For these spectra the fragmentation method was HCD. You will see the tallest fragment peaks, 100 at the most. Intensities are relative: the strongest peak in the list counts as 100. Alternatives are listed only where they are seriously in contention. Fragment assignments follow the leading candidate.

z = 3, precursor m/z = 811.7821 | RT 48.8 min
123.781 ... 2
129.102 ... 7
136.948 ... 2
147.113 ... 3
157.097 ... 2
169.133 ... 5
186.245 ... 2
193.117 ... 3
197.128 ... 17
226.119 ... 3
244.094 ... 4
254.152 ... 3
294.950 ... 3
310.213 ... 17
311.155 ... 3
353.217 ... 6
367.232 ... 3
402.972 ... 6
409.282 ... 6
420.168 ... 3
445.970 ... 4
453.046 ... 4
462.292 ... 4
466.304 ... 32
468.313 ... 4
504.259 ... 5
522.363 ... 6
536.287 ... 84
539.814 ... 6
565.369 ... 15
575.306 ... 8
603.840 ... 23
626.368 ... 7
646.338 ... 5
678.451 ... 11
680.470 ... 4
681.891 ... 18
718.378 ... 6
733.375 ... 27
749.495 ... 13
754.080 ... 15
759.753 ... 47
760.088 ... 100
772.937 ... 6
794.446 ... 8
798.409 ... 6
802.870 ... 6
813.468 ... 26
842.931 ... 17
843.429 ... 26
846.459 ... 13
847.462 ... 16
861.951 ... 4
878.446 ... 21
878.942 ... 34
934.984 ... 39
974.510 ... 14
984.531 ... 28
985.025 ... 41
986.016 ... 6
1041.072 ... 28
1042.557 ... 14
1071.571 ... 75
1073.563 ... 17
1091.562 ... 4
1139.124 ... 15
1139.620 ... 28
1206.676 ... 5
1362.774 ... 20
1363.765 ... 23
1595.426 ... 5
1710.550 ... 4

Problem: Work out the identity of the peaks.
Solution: y1 +K (147.113); y4 +EVE (504.259); y5 +A (575.306); y6 +A (646.338); y7 +S (733.375); y8 +L (846.459); y10 +GA (974.510); y11 +P (1071.571); y11++ (536.287); y16++ (842.931); y17++ +A (878.446); y18++ +L (934.984); y19++ +V (984.531); y20++ +L (1041.072); y22++ +PV (1139.124); y22+++ (759.753); b2 +GV (157.097); b3 +P (254.152); b4 +V (353.217); b5 +L (466.304); b6 +V (565.369); b7 +L (678.451); b8 +A (749.495); b13 (1362.774); b13++ (681.891); b16++ +PGA (794.446); a2 (129.102); internal-VP-CO (169.133); internal-VP (197.128); internal-QP (226.119); internal-QD (244.094); internal-PVL (310.213); internal-VPVL (409.282); internal-PVLVL (522.363); y22+++ 13C (760.088); y16++ 13C (843.429); y17++ 13C (878.942); y19++ 13C (985.025); y22++ 13C (1139.620)

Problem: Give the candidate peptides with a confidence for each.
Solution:
#1 GVPVLVLANKQDQPGALSAAEVEK: 99%